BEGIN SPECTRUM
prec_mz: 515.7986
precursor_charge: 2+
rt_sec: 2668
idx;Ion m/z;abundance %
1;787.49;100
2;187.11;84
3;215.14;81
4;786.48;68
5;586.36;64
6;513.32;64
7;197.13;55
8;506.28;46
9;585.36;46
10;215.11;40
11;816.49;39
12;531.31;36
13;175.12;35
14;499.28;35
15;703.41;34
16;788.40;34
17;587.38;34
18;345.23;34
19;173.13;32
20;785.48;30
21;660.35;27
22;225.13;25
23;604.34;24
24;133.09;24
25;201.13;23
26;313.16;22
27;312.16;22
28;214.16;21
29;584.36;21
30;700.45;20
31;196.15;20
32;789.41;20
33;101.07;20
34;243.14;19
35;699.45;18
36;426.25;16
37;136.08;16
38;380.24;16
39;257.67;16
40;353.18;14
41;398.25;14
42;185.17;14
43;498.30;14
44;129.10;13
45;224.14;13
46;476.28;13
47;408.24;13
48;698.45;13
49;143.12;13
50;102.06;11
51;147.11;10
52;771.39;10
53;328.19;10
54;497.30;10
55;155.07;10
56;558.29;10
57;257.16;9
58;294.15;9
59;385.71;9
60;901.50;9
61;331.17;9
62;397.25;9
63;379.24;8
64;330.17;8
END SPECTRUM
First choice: DVLVQSLEK, 99%
Chemical formula: C45H79N11O16
Monoisotopic mass: 1029.5706 Da
Precursor error: +11.7 ppm
Share of listed intensity explained: 18%
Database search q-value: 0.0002
Neutral mass: 1029.583 Da
Order not fixed by the main ion series: D1-V2, S6-E8
Matched peaks:
m/z 101.07: imm. Q
m/z 102.06: imm. E
m/z 129.10: y(1)-H2O+
m/z 147.11: y(1)+
m/z 187.11: a(2)+
m/z 215.11: b(2)+
m/z 328.19: b(3)+
m/z 476.28: y(4)+
m/z 604.34: y(5)+
m/z 703.41: y(6)+
m/z 816.49: y(7)+

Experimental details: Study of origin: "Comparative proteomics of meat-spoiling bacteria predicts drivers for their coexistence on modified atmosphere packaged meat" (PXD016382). Sample conditions: material: bacterial cells; medium: meat simulation medium; time: exponential growth phase. Digestion of the proteins employed trypsin. Instrument and fragmentation method: Q Exactive HF-X, HCD.